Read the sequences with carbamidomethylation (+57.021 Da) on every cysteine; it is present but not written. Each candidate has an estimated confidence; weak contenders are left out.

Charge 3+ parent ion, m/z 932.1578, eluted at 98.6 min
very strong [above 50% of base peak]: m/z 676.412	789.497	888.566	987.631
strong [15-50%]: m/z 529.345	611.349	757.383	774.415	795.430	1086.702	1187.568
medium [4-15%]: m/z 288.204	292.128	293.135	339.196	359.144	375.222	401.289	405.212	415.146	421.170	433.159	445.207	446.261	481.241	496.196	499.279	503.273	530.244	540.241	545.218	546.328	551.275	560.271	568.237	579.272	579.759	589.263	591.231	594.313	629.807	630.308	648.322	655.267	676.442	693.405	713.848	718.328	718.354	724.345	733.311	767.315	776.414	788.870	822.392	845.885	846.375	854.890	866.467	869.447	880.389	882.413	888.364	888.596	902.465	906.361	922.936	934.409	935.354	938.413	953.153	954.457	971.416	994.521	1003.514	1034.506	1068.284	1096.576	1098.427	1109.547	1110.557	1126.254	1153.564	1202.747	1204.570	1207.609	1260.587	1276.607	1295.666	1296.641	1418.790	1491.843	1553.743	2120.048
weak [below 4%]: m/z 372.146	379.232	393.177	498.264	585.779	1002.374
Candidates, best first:
#1 LAQANIYQTDSATSEDVVVLFQLLR (confidence 99%)
Modified residues: none
Monoisotopic mass: 2793.4549 Da
Precursor mass error: -1.2 ppm
Share of listed intensity explained: 47%
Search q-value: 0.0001
Annotated peaks:
288.204	y2
393.177	int. YQT
401.289	y3
405.212	int. IYQ
481.241	b5-NH3
498.264	b5
529.345	y4
611.349	b6
676.412	y5
757.383	b7-NH3
774.415	b7
789.497	y6
888.566	y7
902.465	b8
987.631	y8
1003.514	b9
1086.702	y9
1187.568	b11-H2O
1276.607	b12
Likely also present: GYAEFSVDQASYVALDK, charge 2, m/z 931.95; its peaks: b3 292.128, y3 375.222, b4 421.170, y4 446.261, b5 568.237, b6 655.267, y9 994.521, y10 1109.547

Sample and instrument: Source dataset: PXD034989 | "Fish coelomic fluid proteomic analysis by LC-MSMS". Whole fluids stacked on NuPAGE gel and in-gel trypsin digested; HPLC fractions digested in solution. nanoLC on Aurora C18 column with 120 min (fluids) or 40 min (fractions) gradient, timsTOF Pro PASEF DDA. The protein sample was treated with trypsin for digestion. Data acquired on timsTOF Pro.